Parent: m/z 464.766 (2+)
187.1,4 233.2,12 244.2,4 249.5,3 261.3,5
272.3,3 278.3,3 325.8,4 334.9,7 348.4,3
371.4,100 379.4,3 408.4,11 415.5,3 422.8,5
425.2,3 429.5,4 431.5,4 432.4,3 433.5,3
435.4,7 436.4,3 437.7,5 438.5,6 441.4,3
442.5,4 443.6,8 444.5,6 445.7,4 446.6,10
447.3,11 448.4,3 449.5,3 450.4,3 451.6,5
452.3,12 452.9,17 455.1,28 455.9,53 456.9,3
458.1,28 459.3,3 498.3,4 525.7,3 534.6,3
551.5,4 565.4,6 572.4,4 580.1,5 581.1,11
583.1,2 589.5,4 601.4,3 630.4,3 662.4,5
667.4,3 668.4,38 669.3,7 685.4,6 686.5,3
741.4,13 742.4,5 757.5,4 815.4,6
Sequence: IFSHSLPK - 0.95
Molecular formula: C44H69N11O11; Share of listed intensity explained: 29%; Bond coverage: 5 of 7; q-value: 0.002
Labelled peaks:
m/z 244.2: y2
m/z 581.1: y5
m/z 668.4: y6
m/z 815.4: y7
m/z 408.4: y7^2+
m/z 261.3: b2
m/z 572.4: b5
m/z 685.4: b6
m/z 667.4: b6-18
m/z 233.2: a2
m/z 455.9: precursor-18^2+
m/z 669.3: y6 isotope
m/z 686.5: b6 isotope

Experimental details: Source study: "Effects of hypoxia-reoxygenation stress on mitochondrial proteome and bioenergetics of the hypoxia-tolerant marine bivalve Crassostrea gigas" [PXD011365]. This sample is of Magallana gigas origin. Digestion protease: trypsin. The technique used to fragment the peptides was CID. Fragment tolerance: 0.5 m/z.